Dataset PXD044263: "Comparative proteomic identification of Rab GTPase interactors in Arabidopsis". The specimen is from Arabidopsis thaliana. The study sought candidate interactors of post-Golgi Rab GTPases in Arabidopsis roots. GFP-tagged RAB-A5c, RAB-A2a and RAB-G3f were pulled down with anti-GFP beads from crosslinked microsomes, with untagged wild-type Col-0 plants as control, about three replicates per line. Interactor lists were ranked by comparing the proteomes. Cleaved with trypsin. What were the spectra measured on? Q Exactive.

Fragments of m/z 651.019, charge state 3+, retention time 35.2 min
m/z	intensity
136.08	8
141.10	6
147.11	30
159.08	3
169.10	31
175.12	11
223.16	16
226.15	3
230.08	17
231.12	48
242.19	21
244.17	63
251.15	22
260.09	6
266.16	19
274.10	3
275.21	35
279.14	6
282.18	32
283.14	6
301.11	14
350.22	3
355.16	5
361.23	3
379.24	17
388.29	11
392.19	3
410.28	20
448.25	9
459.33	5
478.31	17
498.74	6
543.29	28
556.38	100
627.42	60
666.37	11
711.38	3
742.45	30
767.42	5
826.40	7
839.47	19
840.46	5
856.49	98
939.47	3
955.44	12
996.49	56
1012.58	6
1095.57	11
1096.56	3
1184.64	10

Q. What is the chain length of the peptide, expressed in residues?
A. Peptide length = 19 residues.

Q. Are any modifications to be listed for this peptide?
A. None.

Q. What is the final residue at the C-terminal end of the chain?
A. K = lysine.

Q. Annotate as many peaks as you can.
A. y1 147.11, y2 275.21, y3 388.29, y4 459.33, y5 556.38, y6 627.42, y7 742.45, y8 856.49, y10 1012.58, y12 1184.64, b2 266.16, b3 379.24, b4 478.31, b6 666.37, b7 767.42, b9 939.47, b10 996.49, b10²⁺ 498.74, b11 1095.57, y8-NH3 839.47, b3-H2O 361.23, int(AP-CO) 141.10, int(TG) 159.08, int(AP) 169.10, int(HI-CO) 223.16, int(ND) 230.08, int(LK) 242.19, int(HI) 251.15, int(TGD) 274.10, int(PAL) 282.18, int(NDA) 301.11, int(HIV) 350.22, int(DAPA) 355.16, int(PALK) 410.28

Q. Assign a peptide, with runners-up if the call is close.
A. KHIVGMTGDGVNDAPALKK (99%)

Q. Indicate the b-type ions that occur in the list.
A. b2, b3, b4, b6, b7, b9, b10 and b11.

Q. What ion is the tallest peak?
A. m/z: 556.38 | Ion: y5 | Description: the last 5 residues (PALKK), charge 1+